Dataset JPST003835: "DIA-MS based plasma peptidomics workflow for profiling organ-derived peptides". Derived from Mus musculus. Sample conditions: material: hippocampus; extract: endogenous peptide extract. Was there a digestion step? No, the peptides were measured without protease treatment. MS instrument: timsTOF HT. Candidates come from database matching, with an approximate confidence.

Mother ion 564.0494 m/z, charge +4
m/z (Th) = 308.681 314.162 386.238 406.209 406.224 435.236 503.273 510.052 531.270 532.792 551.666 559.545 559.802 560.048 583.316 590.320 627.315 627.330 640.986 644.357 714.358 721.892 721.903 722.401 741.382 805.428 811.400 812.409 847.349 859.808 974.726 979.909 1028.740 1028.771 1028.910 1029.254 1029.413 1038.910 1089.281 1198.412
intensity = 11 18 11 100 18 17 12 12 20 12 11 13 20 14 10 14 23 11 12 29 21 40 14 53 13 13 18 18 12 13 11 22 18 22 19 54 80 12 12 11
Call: GRMSVLKNLQSLDPSHRISD (0.90)
Molecular formula: C94H161N31O31S
Calculated mass: 2252.1695 Da
Backbone bonds with an ion: 6 of 19
From protein: Cholecystokinin (Cck, P09240)
Location: 75-94
Ions assigned:
y(5) 627.315
y(5)²⁺ 314.162
y(6) 714.358
y(7) 811.400
y(7)²⁺ 406.209
y(13)²⁺ 741.382
y(14)²⁺ 805.428
b(5) 531.270
b(6) 644.357
b(13)²⁺ 721.892
b(6)-NH3 627.330
b(8)-NH3²⁺ 435.236
a(5) 503.273
parent-H2O⁴⁺ 559.545
parent-NH3⁴⁺ 559.802
parent-NH3⁴⁺ 13C 560.048
y(7) 13C 812.409